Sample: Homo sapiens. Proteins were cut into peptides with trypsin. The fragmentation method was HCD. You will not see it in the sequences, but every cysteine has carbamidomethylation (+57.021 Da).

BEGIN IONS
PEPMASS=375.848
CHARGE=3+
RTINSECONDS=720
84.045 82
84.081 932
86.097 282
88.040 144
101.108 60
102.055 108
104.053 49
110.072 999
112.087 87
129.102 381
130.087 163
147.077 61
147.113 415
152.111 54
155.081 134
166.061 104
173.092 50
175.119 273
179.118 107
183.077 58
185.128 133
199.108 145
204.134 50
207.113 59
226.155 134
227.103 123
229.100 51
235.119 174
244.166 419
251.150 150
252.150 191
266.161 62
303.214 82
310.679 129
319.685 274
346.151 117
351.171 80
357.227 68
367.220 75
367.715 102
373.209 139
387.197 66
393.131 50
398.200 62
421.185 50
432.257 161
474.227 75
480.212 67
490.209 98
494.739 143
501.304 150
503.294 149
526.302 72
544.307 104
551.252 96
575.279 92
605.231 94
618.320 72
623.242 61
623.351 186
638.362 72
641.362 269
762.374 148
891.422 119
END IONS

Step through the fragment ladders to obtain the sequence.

Given a precursor m/z of 375.848 and a charge of 3+, the neutral mass equals 1124.522 Da.

y series, reading in from the C-terminus, initial value water plus a proton (19.018):
y1 147.113: +128.095 = K
y2 303.214: +156.101 = R
y3 432.257: +129.043 = E
y4 503.294: +71.037 = A
y5 618.320: +115.026 = D
y7 762.374: +144.054 = a gap that fits G + S (order open)
y8 891.422: +129.048 = E
Remaining mass between the last y ion and MH+: 234.11 = a gap that fits A + Y, or F + S, or H + P (order open)

b series, reading in from the N-terminus, initial value a proton (1.007):
b2 235.119: +234.112 = a gap that fits A + Y, or F + S, or H + P (order open)
b? 421.185: +186.066 = a gap that fits W, or A + D, or E + G (order open)
b? 623.242: +202.057 = a gap that fits D + S (order open)

From b 421.185, y 762.374 and the neutral mass: 57.02 = G
From b 421.185, y 618.320 and the neutral mass: 87.03 = S

Sequence with mass gaps: (234.112 Da)EGSDAERK.

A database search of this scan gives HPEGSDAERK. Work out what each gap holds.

HP accounts for the 234.112 gap (calc. 234.112).
The whole peptide comes to 1124.521 Da, against 1124.522 measured.

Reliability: secure, 99%
Peak assignments: imm. E-H2O 84.05, imm. K-NH3 84.08, imm. D 88.04, imm. K 101.11, imm. E 102.06, imm. H 110.07, imm. R-NH3 112.09, y1-H2O 129.10, y1-NH3 130.09, y1 147.11, y2^2 152.11, b2 235.12, y4^2 252.15, y2 303.21, b3-H2O 346.15, b4 421.19, y3 432.26, y9^2 494.74, y4 503.29, b6-H2O 605.23, y5 618.32, b6 623.24, y7 762.37, y8 891.42